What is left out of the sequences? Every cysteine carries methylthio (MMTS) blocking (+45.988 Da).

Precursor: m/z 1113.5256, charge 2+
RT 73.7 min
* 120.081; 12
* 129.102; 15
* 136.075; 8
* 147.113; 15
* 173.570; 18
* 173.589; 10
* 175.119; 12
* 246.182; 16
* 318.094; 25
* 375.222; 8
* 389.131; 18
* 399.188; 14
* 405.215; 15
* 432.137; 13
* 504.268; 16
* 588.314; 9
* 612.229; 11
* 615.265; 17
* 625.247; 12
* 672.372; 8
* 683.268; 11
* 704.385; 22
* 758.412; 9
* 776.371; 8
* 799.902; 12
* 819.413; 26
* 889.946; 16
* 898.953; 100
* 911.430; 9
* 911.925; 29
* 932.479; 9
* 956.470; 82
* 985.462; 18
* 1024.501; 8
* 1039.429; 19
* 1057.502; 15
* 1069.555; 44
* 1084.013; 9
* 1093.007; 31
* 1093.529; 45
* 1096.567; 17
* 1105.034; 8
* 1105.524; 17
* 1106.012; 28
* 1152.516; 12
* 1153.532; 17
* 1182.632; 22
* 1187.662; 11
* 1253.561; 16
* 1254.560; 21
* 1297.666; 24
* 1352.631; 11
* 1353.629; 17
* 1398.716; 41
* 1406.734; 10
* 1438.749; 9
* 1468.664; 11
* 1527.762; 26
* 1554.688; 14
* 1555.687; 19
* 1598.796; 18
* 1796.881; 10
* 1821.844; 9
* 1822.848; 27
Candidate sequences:
  KEFPGLSDVTIAEVDCTAER | probable
Modifications: only the fixed ones
Formula: C94H152N24O34S2
Cleavages seen: 8 of 19
Protein: Thioredoxin domain-containing protein 5 (Txndc5, Q91W90)
Position in protein: 351-370
Species: Mus musculus
Observed mass: 2225.037 Da
Order not shown by the fragments: K1-F3, P4-L6, S7-D8, A12-D15, C16-E19
Labelled peaks: 956.470 (b9-NH3) | 1254.560 (y11 isotope) | 1039.429 (y9) | 1555.687 (y14 isotope) | 1353.629 (y12 isotope) | 1253.561 (y11) | 405.215 (b3) | 1554.688 (y14) | 175.119 (y1) | 625.247 (y5) | 1152.516 (y10) | 120.081 (F immonium) | 1352.631 (y12) | 911.430 (y17^2) | 1821.844 (y17) | 672.372 (b6) | 1105.034 (p-NH3^2)

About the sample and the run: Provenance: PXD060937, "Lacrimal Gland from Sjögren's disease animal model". The material is from Mus musculus. Sample details: material: lacrimal gland; strain: BALB/c; health: healthy control; time: 38 weeks of age; extract: urea lysate, S-Trap tryptic digest. The proteins were cleaved with trypsin. How were the spectra acquired? On Orbitrap Fusion ETD, using HCD.